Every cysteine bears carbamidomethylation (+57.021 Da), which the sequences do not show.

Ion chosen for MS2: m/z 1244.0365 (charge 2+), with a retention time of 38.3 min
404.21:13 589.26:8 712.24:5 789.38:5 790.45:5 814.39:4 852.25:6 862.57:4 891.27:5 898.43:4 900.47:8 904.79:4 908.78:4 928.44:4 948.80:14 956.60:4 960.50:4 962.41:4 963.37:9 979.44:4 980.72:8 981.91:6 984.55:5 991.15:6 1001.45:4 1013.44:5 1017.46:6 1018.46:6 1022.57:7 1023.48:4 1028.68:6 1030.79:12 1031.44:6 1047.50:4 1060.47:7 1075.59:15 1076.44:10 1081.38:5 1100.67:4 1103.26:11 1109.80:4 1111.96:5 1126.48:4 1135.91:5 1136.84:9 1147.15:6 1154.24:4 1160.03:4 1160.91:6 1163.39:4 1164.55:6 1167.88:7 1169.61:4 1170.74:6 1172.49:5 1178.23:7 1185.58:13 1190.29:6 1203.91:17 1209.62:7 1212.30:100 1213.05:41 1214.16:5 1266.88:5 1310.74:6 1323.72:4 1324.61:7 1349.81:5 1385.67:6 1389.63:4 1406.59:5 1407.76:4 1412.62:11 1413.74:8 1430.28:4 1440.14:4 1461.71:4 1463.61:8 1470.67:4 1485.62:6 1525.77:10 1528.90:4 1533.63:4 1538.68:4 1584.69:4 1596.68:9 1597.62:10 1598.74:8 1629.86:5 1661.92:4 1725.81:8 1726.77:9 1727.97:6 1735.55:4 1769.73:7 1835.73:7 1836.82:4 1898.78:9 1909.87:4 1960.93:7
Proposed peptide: YGFCPHEALFTM(ox)GGNAEGQPCK (confident, 99%)
Modifications: oxidation on M12; Mass error: +5.3 ppm; Cleavages seen: 13 of 21; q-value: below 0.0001; From protein: 72 kDa type IV collagenase (MMP2, P08253); Observed mass: 2486.058 Da
Peaks accounted for: y3 404.21; y5 589.26; y7 789.38; b7 891.27; y9 960.50; b8 962.41; y10 1017.46; a9 1047.50; y19++ 1060.47; b9 1075.59; b9 isotope 1076.44; y11 1164.55; b11 1323.72; y13 1412.62; y13 isotope 1413.74; b12 1470.67; y14 1525.77; b14 1584.69; y15 1596.68; y15 isotope 1597.62; y16 1725.81; y16 isotope 1726.77; b16 1769.73; b17 1898.78

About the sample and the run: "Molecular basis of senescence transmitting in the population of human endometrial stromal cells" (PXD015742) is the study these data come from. The analysed material came from Homo sapiens. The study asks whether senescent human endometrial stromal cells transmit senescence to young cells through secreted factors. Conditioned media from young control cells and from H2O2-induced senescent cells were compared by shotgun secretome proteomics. The sample: strain: endometrial stromal cells from menstrual blood; material: conditioned medium (secretome); treatment: sublethal H2O2 oxidative stress (senescent); time: 7 days after oxidative stress; medium: serum-free DMEM/F12, 16 h conditioning. Proteins were cut into peptides with trypsin. Which instrument? LTQ Orbitrap Velos. Fragment m/z values are accurate only to about 0.5.